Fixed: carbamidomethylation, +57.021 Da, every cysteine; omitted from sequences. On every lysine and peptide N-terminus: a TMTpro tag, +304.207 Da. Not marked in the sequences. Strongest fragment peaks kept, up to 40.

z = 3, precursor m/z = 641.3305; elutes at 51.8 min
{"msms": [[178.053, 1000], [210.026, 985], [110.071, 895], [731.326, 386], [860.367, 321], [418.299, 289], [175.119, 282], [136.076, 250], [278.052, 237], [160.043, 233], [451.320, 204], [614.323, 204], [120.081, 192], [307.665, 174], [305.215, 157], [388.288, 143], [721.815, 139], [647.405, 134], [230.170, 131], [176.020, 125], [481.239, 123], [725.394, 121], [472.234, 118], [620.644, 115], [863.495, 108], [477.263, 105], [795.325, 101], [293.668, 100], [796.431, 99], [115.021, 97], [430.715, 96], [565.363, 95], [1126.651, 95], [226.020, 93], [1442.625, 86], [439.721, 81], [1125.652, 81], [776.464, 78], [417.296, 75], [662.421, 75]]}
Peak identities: H immonium (110.071), F immonium (120.081), Y immonium (136.076), tag ion (305.215), b3++ (307.665), b5-H2O++ (430.715), b5++ (439.721), y1+ (451.320), b2+ (477.263), b6-H2O++ (481.239), y2+ (565.363), b3+ (614.323), y3+ (725.394), y4+ (796.431)
Peptide: DGHYTTFACNK, probability 99%
Modifications: only the fixed ones
Molecular formula: C72[13C]14H130N18[15N]4O25S
Calculated monoisotopic mass: 1920.9649 Da
Error: +2.5 ppm
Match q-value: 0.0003
Protein match: Ubiquitin carboxyl-terminal hydrolase 11 (Usp11, Q99K46)
Location: 845-855
Taxon: Mus musculus
Neutral mass: 1920.970 Da
Order taken from the database: D1-G2, Y4-T5, T6-F7
Probably mixed in: IPFNSHEGGCGAAM[Oxidation]R/3 at m/z 641.98, with y1+ (175.119), b3+ (662.421), b4+ (776.464), y8+ (795.325), b5+ (863.495)

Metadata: Species listed for the study: Acyrthosiphon pisum and Mus musculus. For digestion, trypsin was used. MS/MS fragmentation: HCD.